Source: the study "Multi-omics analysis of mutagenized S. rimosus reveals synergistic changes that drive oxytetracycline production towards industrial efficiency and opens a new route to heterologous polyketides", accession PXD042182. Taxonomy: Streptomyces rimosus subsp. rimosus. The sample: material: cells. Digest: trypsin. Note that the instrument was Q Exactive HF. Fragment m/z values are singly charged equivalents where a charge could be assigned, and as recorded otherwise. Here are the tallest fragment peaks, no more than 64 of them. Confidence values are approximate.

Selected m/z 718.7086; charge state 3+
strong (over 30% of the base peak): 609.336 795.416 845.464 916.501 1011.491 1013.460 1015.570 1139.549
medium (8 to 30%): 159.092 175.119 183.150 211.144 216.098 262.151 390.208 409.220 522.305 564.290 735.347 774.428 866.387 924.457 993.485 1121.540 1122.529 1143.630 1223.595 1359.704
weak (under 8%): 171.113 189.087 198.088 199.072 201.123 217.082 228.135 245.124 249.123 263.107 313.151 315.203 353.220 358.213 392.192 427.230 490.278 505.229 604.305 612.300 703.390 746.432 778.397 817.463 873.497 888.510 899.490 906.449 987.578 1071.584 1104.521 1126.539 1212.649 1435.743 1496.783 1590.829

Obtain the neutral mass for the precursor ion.
2153.104 Da, found by subtracting 1.00728 from the m/z and multiplying the difference by 3.

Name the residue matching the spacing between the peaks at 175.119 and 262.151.
Observed 87.032, residue mass 87.032, matched to serine (S).

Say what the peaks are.
- y1, 175.119
- y2, 262.151
- y3, 409.220
- y4, 522.305
- y5, 609.336
- y6, 795.416
- y7, 924.457
- y8, 1011.491
- y9, 1139.549
- y14, 1590.829
- b5, 427.230
- b6, 564.290
- b8, 774.428
- b9, 845.464
- b10, 916.501
- b11, 1015.570
- b12, 1143.630
- b14, 1359.704
- y2-NH3, 245.124
- y3-NH3, 392.192
- y6-NH3, 778.397
- y7-H2O, 906.449
- y8-H2O, 993.485
- y9-H2O, 1121.540
- y9-NH3, 1122.529
- b13-H2O, 1212.649
- a8, 746.432
- a10, 888.510
- a11, 987.578
- int AV, 171.113
- int PI-CO, 183.150
- int SE-CO, 189.087
- int QS-H2O, 198.088
- int SE-H2O, 199.072
- int SL, 201.123
- int PI, 211.144
- int QS, 216.098
- int SE, 217.082
- int VQ, 228.135
- int PIAA, 353.220
- imm W, 159.092

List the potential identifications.
AAQGVHPIAAVQSEWSLFSR
Confidence: 99%

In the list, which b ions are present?
b5, b6, b8, b9, b10, b11, b12 and b14.

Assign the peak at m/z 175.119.
Ion: y1. m/z: 175.119. Corresponds to the last residue (R), charge 1+.